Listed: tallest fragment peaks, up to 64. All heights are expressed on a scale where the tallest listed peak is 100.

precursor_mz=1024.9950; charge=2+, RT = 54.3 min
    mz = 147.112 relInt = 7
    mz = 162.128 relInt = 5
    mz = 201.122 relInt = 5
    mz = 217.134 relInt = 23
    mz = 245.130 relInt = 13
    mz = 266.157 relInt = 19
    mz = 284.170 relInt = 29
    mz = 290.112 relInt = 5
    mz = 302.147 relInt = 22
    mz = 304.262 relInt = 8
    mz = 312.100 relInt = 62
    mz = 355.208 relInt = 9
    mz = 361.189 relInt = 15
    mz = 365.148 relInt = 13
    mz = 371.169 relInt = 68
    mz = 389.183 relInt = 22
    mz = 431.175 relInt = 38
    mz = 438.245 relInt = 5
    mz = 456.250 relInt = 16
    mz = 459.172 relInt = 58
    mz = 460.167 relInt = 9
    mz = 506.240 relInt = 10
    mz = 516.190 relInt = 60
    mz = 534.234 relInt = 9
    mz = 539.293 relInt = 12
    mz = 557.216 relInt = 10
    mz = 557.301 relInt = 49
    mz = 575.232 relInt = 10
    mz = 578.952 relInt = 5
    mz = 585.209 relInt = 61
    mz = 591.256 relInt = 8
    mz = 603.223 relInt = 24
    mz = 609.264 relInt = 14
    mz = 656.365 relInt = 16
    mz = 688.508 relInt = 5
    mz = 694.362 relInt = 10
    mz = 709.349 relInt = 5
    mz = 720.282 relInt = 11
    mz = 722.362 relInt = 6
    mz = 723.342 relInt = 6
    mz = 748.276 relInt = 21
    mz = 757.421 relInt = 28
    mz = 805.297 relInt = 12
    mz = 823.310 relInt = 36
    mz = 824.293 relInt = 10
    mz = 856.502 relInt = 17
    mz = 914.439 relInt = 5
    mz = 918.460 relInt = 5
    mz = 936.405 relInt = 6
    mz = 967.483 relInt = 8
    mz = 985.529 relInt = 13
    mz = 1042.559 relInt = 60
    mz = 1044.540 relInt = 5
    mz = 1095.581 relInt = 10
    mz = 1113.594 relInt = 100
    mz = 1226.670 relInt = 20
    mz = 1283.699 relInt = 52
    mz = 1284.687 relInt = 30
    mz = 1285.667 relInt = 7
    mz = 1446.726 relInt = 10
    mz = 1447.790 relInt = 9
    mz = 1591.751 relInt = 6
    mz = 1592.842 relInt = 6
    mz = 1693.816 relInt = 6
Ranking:
1) C(+39.99)APFGSYGIAGEVTVTTAHK (prob. 70%)
Fragment ions: y11+ at 1113.594, b3+ at 312.100, b6-H2O+ at 585.209, y10+ at 1042.559, b5+ at 516.190, b4+ at 459.172, y13+ at 1283.699, y5+ at 557.301, a4+ at 431.175, b8+ at 823.310, y2+ at 284.170, y7+ at 757.421, b6+ at 603.223, internal PF-CO at 217.134, internal PFG at 302.147, internal PFGS at 389.183, b7-H2O+ at 748.276, y12+ at 1226.670, y8+ at 856.502, y4+ at 456.250, y6+ at 656.365, internal PFGSYG at 609.264, internal GSYG at 365.148, y9+ at 985.529, internal PF at 245.130, y5-H2O+ at 539.293, b8-H2O+ at 805.297, y11-H2O+ at 1095.581, y3+ at 355.208, y1+ at 147.112, b9+ at 936.405, y4-H2O+ at 438.245, internal VT at 201.122

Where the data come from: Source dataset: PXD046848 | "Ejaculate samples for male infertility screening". The sample under study is from Homo sapiens. Sample conditions: material: spermatozoa; clinical group: healthy normozoospermic fertile. The digest was prepared with trypsin. Instrument used: Q Exactive HF.